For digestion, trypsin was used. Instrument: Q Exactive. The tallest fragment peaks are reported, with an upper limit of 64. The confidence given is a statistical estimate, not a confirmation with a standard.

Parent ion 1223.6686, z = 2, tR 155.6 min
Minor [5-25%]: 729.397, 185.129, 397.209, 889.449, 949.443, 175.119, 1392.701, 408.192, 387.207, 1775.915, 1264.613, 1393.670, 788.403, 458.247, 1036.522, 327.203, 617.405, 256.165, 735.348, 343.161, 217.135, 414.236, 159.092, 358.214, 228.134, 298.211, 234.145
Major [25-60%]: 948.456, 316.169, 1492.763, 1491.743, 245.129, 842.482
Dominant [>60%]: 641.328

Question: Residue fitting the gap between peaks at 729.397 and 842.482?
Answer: Taking the difference yields 113.085, in agreement with leucine or isoleucine (L/I), residue mass 113.084.

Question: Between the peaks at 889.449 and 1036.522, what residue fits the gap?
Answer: For a gap of 147.073, the match is phenylalanine (F), with residue mass 147.068.

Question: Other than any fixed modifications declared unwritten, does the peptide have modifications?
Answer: The answer is no.

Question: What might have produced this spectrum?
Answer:
* IAMLAATGLIVQDLFTFPFYSK (0.98)

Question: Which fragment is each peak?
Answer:
- 641.328: y5
- 316.169: b3
- 1491.743: y12
- 245.129: internal-FP
- 842.482: b9
- 729.397: b8
- 185.129: b2
- 397.209: y3
- 889.449: y7
- 1392.701: y11
- 408.192: internal-PFY
- 387.207: internal-AMLA
- 1264.613: y10
- 788.403: y6
- 1036.522: y8
- 256.165: internal-LAA
- 343.161: internal-VQD
- 217.135: internal-FP-CO
- 228.134: internal-VQ
- 234.145: y2

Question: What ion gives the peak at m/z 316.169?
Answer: Assignment for m/z 316.169: b3, i.e. the first 3 residues (IAM), charge 1+.

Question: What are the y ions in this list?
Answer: y2, y3, y5, y6, y7, y8, y10, y11 and y12.

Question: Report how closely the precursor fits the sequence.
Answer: Theoretical m/z = 1223.6582, thus error = +8.5 ppm.